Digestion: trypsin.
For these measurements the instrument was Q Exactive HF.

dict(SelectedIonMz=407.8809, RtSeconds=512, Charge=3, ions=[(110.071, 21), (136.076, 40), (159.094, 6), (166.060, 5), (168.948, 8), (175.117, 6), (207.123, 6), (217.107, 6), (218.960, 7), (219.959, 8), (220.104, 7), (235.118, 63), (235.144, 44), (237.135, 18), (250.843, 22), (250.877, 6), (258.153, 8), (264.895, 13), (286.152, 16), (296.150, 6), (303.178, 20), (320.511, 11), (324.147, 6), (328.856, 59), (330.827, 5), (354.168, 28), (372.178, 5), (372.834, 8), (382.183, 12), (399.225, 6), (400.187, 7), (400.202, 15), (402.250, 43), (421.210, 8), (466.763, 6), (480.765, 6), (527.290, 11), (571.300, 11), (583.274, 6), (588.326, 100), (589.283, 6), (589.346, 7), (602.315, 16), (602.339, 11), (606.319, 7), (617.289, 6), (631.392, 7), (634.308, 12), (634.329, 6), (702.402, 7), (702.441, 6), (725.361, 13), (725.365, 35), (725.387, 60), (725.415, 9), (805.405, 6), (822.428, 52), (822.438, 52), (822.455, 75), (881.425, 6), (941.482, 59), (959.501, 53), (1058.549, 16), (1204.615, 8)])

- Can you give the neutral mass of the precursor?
  1220.621 Da, calculated as (m/z − 1.00728) × 3.

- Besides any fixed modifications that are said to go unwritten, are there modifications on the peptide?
  No modifications to list.

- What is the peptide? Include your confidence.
  YVHPHWVQR (confidence 0.99)

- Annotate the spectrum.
  110.071 → imm(H)
136.076 → imm(Y)
159.094 → imm(W)
175.117 → y1
207.123 → int. HP-CO
235.118 → int. HP
235.144 → a2
237.135 → int. VH
286.152 → y2-NH3
296.150 → int. HW-CO
303.178 → y2
324.147 → int. HW
372.178 → int. HPH
382.183 → b3-H2O
400.202 → b3
402.250 → y3
571.300 → y4-NH3
588.326 → y4
606.319 → a5
634.308 → b5
725.387 → y5
805.405 → y6-NH3
822.438 → y6
959.501 → y7
1058.549 → y8